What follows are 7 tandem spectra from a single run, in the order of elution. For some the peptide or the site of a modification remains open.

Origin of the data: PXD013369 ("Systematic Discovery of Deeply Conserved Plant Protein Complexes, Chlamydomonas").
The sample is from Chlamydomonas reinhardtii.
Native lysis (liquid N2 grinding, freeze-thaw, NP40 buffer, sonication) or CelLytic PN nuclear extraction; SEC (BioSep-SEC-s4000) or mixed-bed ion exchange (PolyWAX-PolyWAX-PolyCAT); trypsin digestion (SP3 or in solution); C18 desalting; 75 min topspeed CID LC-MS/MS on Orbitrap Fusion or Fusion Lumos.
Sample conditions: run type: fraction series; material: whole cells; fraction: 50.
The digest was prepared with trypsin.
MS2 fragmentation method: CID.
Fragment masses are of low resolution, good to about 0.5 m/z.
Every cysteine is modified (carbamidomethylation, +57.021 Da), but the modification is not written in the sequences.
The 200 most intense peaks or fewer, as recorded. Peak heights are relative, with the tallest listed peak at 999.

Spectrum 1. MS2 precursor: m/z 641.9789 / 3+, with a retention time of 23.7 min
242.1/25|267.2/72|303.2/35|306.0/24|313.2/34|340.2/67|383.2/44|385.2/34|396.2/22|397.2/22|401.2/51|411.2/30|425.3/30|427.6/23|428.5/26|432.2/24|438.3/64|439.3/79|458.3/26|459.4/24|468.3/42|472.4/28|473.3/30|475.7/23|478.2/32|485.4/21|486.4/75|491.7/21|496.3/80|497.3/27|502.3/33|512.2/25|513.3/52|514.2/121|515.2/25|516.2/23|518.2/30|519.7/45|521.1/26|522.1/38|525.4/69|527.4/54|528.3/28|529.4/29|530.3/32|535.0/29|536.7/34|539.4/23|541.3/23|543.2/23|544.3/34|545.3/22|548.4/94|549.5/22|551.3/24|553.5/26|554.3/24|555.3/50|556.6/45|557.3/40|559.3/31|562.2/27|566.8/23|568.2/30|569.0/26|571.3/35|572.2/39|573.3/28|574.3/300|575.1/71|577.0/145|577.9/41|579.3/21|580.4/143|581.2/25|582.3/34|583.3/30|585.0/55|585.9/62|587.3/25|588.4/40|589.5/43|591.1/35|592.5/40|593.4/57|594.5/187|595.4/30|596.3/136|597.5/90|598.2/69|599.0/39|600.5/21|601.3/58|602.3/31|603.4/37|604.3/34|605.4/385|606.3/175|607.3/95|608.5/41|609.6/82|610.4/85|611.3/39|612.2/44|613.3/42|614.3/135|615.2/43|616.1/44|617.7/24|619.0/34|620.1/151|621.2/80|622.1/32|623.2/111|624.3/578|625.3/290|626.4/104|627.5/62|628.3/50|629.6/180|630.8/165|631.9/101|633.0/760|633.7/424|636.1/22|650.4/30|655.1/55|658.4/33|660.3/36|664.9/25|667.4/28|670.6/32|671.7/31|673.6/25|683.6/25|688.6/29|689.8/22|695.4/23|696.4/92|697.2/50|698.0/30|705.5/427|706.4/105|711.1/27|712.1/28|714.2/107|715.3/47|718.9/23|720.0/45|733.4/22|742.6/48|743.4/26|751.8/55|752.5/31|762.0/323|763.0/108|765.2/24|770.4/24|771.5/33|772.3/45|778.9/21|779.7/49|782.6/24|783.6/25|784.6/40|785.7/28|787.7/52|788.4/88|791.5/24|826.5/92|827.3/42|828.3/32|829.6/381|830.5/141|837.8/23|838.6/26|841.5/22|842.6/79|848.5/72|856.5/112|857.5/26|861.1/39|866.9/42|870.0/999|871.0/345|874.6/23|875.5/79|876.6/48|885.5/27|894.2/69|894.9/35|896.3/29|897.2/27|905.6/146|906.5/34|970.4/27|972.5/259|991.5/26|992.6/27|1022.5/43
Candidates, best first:
#1 LASELEAGGGGGGGDVASPGHK with an M+1 precursor - 99%
Elemental formula: C79H127N25O31
Share of listed intensity explained: 24%
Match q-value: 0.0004
Protein: Uncharacterized protein (CHLRE_19g750147v5, A0A2K3CNC6)
Measured neutral mass: 1922.915 Da (M+1 peak)
Peak annotations: 870.0: y20(2+), 705.5: y17(2+), 605.4: y15(2+), 762.0: y18(2+), 905.6: y21(2+), 577.0: y14(2+), 580.4: y20(3+), 596.3: y6, 514.2: b5, 714.2: b7, 548.4: y13(2+) or b14-H2O(2+), 826.5: y19(2+), 696.4: b7-H2O or y17-H2O(2+), 496.3: b5-H2O, 438.3: y4, 401.2: b4, 715.3: b7 isotope, 497.3: b5-H2O isotope, 515.2: b5 isotope, 695.4: y7

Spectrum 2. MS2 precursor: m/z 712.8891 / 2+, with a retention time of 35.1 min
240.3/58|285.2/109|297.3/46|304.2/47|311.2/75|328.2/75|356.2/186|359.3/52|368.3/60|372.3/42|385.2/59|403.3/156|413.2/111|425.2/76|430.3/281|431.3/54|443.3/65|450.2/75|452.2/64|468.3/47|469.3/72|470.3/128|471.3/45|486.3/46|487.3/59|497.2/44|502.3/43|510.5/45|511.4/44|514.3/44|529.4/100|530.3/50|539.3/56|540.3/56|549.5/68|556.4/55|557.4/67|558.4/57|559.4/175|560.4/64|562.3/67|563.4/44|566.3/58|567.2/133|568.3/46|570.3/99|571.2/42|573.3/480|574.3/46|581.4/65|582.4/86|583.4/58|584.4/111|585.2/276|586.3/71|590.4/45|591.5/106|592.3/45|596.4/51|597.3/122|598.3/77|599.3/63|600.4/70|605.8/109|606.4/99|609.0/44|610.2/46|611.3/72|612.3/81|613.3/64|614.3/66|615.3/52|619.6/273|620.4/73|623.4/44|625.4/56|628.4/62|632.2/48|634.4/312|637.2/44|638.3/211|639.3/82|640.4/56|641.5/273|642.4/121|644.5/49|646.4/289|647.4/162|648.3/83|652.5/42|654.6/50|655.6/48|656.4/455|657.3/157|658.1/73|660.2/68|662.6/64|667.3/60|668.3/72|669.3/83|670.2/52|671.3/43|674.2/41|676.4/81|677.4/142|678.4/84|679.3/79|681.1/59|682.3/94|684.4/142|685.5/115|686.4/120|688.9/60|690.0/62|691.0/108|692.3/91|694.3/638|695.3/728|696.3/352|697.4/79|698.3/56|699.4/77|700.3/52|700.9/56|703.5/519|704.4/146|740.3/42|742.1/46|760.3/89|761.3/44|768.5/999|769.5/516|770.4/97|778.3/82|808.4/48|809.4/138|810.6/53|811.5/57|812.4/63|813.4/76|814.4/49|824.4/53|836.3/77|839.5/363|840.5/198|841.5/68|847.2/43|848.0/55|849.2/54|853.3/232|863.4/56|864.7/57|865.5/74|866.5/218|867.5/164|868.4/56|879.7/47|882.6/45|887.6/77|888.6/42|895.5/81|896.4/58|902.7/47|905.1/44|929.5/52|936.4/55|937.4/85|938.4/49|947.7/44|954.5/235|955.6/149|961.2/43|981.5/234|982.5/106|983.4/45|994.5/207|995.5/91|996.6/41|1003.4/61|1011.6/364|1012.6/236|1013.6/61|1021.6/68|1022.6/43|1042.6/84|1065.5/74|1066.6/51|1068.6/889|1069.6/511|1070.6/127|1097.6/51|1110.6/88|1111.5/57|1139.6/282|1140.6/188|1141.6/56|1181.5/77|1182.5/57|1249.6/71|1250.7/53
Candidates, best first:
#1 AAAAAGGDAPAAVAALR with an M+1 precursor - 99%
Elemental formula: C60H102N20O20
Share of listed intensity explained: 41%
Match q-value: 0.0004
Protein: Uncharacterized protein (CHLRE_12g493550v5, A0A2K3D1T8)
Measured neutral mass: 1423.764 Da (M+1 peak)
Peak annotations: 768.5: y8, 1068.6: y12, 703.5: prec-H2O(2+), 769.5: y8 isotope, 1069.6: y12 isotope, 656.4: b9, 1011.6: y11, 839.5: y9, 1139.6: y13, 430.3: y4, 585.2: b8, 641.5: y15(2+), 1012.6: y11 isotope, 954.5: y10, 638.3: b9-H2O, 994.5: b13, 840.5: y9 isotope, 1140.6: y13 isotope, 356.2: b5, 657.3: b9 isotope, 955.6: y10 isotope, 567.2: b8-H2O, 470.3: b7, 413.2: b6, 285.2: b4, 605.8: y14(2+), 529.4: y5, 570.3: y13(2+), 995.5: b13 isotope, 582.4: y6-H2O, 639.3: b9-H2O isotope, 895.5: b12, 328.2: a5, 1065.5: b14, 586.3: b8 isotope, 1249.6: b16, 600.4: y6, 452.2: b7-H2O, 896.4: b12 isotope, 431.3: y4 isotope, 824.4: b11, 1250.7: b16 isotope, 359.3: y3, 1066.6: b14 isotope, 568.3: b8-H2O isotope, 471.3: b7 isotope

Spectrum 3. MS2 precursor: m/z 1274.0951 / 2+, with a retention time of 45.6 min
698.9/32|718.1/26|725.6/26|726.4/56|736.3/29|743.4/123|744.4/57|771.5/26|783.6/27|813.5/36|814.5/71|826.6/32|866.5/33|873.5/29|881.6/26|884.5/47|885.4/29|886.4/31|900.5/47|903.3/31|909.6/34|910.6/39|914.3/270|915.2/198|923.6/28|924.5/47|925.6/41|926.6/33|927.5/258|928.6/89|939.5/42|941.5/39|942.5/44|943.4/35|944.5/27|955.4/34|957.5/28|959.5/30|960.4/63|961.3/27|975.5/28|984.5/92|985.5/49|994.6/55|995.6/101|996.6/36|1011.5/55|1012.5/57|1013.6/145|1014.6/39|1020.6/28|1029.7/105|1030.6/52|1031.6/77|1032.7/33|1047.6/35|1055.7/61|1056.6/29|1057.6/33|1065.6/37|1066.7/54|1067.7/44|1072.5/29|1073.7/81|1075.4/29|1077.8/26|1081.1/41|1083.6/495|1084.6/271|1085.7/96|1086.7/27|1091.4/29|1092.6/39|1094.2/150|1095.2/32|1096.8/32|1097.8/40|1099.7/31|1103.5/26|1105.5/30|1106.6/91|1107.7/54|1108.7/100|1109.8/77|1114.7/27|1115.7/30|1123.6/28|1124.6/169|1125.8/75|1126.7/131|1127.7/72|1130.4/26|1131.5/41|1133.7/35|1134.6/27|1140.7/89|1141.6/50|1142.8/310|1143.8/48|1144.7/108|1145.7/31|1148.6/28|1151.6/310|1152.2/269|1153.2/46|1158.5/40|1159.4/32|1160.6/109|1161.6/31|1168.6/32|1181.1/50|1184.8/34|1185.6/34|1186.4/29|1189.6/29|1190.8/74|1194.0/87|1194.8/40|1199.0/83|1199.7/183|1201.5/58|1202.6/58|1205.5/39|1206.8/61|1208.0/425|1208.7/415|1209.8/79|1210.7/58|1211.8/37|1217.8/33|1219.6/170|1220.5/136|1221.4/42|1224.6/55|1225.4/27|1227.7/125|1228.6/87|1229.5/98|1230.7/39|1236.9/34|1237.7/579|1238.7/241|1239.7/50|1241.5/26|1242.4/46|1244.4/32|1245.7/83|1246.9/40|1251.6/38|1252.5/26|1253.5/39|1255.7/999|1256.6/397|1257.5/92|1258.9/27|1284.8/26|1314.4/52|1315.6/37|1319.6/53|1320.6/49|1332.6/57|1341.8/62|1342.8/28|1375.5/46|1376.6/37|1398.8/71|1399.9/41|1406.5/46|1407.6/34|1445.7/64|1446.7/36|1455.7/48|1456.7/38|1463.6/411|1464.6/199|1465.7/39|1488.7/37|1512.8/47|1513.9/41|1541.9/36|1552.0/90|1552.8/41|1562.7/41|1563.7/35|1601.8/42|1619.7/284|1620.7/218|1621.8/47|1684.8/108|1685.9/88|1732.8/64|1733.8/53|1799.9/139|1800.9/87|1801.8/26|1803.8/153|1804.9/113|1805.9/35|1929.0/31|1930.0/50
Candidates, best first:
#1 KKIEEDALGVGSGGGGGGDDEEEDLL with an M+1 precursor - 99%
Elemental formula: C104H168N28O46
Share of listed intensity explained: 37%
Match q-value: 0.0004
Protein: Uncharacterized protein (CHLRE_02g099150v5, A8I1Y7)
Measured neutral mass: 2546.176 Da (M+1 peak)
Peak annotations: 1083.6: b10, 1208.0: b25(2+), 1463.6: y16, 1151.6: b24(2+), 1619.7: y18, 1084.6: b10 isotope, 927.5: b8, 1620.7: y18 isotope, 1464.6: y16 isotope, 1199.7: a12, 1803.8: y20, 1094.2: b23(2+), 1799.9: b20, 1227.7: b12, 743.4: b6, 1804.9: y20 isotope, 1684.8: b19, 1029.7: b22(2+), 984.5: b9, 1140.7: b11, 928.6: b8 isotope, 1685.9: b19 isotope, 1228.6: b12 isotope, 1800.9: b20 isotope, 814.5: b7, 1398.8: b15, 1732.8: y19, 1341.8: b14, 744.4: b6 isotope, 726.4: b6-NH3, 1066.7: b10-NH3, 1319.6: y14, 1733.8: y19 isotope, 1141.6: b11 isotope, 1320.6: y14 isotope, 985.5: b9 isotope, 1455.7: b16, 1512.8: b17, 1406.5: y15, 1067.7: b10-NH3 isotope, 1399.9: b15 isotope, 1513.9: b17 isotope, 1562.7: y17, 1205.5: y12, 910.6: b8-NH3, 1456.7: b16 isotope, 1065.6: b10-H2O, 1563.7: y17 isotope, 1407.6: y15 isotope, 1091.4: y10, 1123.6: b11-NH3, 1342.8: b14 isotope, 1284.8: b13, 1130.4: y11-H2O

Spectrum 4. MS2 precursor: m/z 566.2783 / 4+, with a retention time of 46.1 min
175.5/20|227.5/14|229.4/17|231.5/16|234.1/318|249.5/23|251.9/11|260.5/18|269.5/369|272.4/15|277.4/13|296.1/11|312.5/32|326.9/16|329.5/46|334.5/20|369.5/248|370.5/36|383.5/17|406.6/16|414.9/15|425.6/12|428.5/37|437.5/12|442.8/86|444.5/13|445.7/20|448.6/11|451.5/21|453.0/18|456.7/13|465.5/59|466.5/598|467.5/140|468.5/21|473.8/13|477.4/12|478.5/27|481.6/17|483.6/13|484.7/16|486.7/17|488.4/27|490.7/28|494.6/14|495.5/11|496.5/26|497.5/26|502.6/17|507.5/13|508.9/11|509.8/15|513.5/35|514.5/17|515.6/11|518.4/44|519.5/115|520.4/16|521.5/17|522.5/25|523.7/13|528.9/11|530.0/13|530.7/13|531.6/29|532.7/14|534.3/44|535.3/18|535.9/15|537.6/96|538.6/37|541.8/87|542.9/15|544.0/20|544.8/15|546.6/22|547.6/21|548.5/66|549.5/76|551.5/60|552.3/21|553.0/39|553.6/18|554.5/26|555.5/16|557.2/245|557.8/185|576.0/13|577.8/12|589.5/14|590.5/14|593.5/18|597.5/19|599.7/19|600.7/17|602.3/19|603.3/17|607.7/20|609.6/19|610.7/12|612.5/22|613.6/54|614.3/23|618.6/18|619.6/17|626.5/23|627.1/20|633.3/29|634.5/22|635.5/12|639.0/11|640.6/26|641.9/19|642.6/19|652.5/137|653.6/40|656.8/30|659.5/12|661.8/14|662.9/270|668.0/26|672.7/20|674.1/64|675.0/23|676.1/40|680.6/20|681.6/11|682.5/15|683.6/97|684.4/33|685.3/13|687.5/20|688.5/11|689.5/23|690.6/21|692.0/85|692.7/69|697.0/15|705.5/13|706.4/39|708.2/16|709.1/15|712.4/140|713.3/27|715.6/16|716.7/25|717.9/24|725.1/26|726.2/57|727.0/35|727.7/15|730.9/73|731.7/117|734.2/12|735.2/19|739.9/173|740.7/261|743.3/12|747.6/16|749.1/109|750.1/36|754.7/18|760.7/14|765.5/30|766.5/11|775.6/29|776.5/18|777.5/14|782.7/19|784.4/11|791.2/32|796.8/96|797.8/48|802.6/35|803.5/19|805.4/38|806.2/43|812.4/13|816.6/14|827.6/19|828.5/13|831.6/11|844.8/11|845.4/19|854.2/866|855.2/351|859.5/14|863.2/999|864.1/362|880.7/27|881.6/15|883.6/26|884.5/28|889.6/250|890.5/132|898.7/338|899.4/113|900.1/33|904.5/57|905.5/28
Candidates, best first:
#1 EFFTDRWHYTIIDAPGHR with an M+1 precursor - 98%
Elemental formula: C105H145N29O28
Share of listed intensity explained: 44%
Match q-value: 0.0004
Measured neutral mass: 2261.084 Da (M+1 peak)
Peak annotations: 863.2: b13(2+), 854.2: b13-H2O(2+), 466.5: y4, 269.5: y5(2+), 898.7: b14(2+), 234.1: y4(2+), 889.6: b14-H2O(2+), 369.5: y3, 467.5: y4 isotope, 652.5: y6, 519.5: y5-H2O, 749.1: b11(2+), 683.6: b10-H2O(2+), 796.8: b6 or b12-H2O(2+), 537.6: y5, 653.6: y6 isotope, 538.6: y5 isotope, 370.5: y3 isotope, 312.5: y2, 520.4: y5-H2O isotope

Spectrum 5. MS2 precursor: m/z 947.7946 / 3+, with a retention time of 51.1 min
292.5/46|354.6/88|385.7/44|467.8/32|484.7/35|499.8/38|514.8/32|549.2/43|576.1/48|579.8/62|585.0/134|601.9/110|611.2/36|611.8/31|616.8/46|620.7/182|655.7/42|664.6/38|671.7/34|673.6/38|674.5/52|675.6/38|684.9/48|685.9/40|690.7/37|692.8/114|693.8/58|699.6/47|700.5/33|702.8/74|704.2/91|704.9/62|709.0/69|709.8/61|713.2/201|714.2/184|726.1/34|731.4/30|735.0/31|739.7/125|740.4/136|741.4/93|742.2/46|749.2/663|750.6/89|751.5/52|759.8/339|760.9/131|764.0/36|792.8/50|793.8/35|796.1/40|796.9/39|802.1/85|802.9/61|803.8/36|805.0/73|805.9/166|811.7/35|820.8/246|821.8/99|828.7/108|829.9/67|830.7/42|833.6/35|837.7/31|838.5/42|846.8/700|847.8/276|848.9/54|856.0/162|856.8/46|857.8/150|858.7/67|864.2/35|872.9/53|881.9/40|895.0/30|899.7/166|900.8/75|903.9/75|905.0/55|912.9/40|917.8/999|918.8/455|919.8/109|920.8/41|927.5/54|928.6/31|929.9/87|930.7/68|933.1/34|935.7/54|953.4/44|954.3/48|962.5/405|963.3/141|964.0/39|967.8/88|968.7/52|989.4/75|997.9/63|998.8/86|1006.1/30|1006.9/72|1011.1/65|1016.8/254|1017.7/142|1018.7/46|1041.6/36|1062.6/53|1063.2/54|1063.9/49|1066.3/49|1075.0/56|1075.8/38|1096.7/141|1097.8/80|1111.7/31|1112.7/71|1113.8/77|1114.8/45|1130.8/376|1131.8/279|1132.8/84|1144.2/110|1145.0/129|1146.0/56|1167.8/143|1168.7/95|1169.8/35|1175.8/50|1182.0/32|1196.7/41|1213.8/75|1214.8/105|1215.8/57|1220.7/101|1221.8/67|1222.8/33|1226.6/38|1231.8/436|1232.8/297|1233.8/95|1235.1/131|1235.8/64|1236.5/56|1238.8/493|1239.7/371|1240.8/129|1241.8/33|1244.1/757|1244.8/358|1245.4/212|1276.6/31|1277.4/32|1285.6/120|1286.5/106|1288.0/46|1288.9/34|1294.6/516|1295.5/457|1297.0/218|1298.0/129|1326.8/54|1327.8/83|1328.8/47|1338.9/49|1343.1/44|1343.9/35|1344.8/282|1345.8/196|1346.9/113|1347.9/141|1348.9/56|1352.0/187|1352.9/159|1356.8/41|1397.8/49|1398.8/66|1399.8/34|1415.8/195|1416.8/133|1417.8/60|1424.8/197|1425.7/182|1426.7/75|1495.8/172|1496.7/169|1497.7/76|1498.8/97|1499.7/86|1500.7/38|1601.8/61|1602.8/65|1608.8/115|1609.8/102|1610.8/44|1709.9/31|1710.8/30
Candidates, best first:
#1 HDTPQLQFEAAWALTN[Deamidated]VASGTSEHTK with an M+1 precursor - 80%
#2 HDTPQLQ[Deamidated]FEAAWALTNVASGTSEHTK with an M+1 precursor - 5%
Protein: Importin subunit alpha (CHLRE_04g215850v5, A8J9Q1)
Measured neutral mass: 2840.362 Da (M+1 peak)
Peak annotations for the leading candidate: 917.8: y9, 1244.1: y23(2+), 846.8: y8, 1294.6: y24(2+), 1238.8: b11, 918.8: y9 isotope, 962.5: b17(2+), 1239.7: b11 isotope, 759.8: y7, 847.8: y8 isotope, 1016.8: y10, 820.8: b7, 713.2: b12(2+), 1424.8: b12, 1425.7: b12 isotope, 1495.8: b13, 1496.7: b13 isotope, 899.7: y9-H2O, 1167.8: b10, 1017.7: y10 isotope, 1347.9: b25(2+), 1096.7: b9, 760.9: y7 isotope, 739.7: b13-H2O(2+), 828.7: y8-H2O or y16-H2O(2+), 1214.8: y12-H2O, 821.8: b7 isotope, 1168.7: b10 isotope, 354.6: b3, 967.8: b8, 802.1: y15(2+), 1097.8: b9 isotope, 900.8: y9-H2O isotope, 968.7: b8 isotope

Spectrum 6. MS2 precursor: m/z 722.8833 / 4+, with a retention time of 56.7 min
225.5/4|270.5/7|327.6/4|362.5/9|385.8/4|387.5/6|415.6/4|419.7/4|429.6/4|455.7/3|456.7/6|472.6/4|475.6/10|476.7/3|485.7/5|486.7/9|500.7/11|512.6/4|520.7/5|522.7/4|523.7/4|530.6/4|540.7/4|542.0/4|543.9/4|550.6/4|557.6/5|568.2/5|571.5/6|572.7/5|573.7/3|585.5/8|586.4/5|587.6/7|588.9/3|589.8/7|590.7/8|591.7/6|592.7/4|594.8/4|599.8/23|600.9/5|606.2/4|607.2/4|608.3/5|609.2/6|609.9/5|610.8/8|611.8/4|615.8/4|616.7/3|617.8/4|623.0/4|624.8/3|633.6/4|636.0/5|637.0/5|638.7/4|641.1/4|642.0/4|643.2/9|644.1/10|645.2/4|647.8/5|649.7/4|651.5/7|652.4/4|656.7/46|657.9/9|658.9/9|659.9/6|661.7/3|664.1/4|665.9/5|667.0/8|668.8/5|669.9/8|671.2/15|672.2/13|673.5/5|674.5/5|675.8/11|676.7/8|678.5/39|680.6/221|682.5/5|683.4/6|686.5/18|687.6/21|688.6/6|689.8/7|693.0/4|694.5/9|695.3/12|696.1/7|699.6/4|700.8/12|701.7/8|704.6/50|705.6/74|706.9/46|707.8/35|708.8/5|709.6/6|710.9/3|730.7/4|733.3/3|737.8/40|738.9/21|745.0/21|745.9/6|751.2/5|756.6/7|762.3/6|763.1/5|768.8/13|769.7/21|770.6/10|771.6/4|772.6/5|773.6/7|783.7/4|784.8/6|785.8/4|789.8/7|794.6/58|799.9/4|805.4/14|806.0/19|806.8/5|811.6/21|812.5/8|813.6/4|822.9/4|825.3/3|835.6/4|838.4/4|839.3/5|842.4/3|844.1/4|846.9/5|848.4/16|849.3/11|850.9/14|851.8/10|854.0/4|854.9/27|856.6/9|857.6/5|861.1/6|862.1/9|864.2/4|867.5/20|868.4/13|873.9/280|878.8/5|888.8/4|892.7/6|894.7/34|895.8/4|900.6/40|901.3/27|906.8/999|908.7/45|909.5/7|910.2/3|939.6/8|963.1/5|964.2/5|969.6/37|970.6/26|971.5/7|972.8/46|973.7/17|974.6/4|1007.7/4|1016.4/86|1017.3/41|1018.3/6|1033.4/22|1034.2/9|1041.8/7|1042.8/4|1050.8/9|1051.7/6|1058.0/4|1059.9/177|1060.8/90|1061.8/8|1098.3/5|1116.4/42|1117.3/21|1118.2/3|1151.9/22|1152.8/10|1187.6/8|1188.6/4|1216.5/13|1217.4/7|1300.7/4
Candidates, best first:
#1 AVVGEEALSSEDLLYLEFLEKFEKK with an M+2 precursor - 75%
Measured neutral mass: 2887.504 Da (M+2 peak)
Peak annotations: 1059.9: y17(2+), 1016.4: y16(2+), 972.8: y15(2+), 1116.4: y18(2+), 1151.9: y19(2+)

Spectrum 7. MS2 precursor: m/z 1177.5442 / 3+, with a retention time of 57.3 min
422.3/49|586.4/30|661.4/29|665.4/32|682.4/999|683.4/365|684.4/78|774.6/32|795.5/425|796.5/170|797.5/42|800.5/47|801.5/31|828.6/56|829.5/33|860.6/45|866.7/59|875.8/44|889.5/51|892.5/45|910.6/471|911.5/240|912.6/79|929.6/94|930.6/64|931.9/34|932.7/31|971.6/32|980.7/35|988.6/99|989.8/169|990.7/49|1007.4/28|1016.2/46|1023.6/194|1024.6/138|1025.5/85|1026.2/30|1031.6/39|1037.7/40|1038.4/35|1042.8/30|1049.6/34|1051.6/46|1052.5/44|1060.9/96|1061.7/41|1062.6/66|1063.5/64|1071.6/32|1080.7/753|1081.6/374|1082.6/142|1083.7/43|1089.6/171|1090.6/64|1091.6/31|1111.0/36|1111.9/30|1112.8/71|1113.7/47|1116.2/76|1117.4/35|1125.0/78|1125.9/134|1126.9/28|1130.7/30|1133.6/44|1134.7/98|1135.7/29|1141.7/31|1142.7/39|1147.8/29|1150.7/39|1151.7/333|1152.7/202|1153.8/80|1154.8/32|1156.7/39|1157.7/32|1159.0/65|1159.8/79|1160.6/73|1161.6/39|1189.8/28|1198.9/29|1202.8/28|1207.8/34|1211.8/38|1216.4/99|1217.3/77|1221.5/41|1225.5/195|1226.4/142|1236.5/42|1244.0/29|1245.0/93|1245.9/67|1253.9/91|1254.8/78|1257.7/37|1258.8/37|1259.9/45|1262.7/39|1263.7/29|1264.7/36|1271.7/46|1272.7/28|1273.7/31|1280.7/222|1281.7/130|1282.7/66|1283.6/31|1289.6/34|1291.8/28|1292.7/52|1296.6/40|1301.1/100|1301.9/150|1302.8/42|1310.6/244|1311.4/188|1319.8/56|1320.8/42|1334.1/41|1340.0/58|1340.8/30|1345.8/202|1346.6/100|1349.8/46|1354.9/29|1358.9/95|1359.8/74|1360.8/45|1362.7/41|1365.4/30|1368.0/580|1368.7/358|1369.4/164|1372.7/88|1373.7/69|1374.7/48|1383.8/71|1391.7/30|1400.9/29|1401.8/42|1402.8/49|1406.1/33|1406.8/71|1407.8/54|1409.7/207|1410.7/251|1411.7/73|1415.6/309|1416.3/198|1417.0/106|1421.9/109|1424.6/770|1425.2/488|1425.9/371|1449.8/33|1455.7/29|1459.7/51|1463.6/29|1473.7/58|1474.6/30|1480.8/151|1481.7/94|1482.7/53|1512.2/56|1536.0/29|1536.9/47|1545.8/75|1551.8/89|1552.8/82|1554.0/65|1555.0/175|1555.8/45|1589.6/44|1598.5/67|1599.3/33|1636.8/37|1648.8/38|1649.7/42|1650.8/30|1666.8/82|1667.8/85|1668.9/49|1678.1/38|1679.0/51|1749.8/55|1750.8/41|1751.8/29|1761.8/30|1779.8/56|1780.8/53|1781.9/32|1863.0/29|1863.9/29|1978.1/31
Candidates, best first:
#1 TPSGDKTIECPADTYILDAAEEAGLDLPYSCR with an M+2 precursor - 99%
Elemental formula: C150H234N38O56S2
Share of listed intensity explained: 50%
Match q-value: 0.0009
Protein: Ferredoxin, chloroplastic (PETF, P07839)
Measured neutral mass: 3529.611 Da (M+2 peak)
Peak annotations: 682.4: y5, 1424.6: b27(2+), 1080.7: y9, 1368.0: b26(2+), 910.6: y7, 795.5: y6, 1081.6: y9 isotope, 683.4: y5 isotope, 1151.7: y10, 1415.6: b27-H2O(2+), 1310.6: b25(2+), 1280.7: y11, 1409.7: y12, 1152.7: y10 isotope, 1225.5: b23(2+), 1023.6: y8, 1089.6: b10, 796.5: y6 isotope, 989.8: b18(2+), 1480.8: y13, 1024.6: y8 isotope, 1281.7: y11 isotope, 1421.9: y25(2+), 1301.1: y23(2+) or b25-H2O(2+), 1134.7: y10-NH3, 1060.9: b20(2+), 1358.9: b26-H2O(2+), 1481.7: y13 isotope, 929.6: b9, 1253.9: b24(2+), 1551.8: y14, 1372.7: b13, 1667.8: y15 isotope, 1552.8: y14 isotope, 1666.8: y15, 1373.7: b13 isotope, 930.6: b9 isotope, 1090.6: b10 isotope, 422.3: y3, 800.5: b8, 892.5: y7-H2O, 1133.6: y10-H2O, 1262.7: y11-H2O, 1648.8: y15-H2O, 1636.8: b15, 1257.7: b12, 1071.6: b10-H2O, 801.5: b8 isotope, 1978.1: b18, 1391.7: y12-H2O, 586.4: b6, 1135.7: y10-NH3 isotope, 1863.0: b17, 1863.9: b17 isotope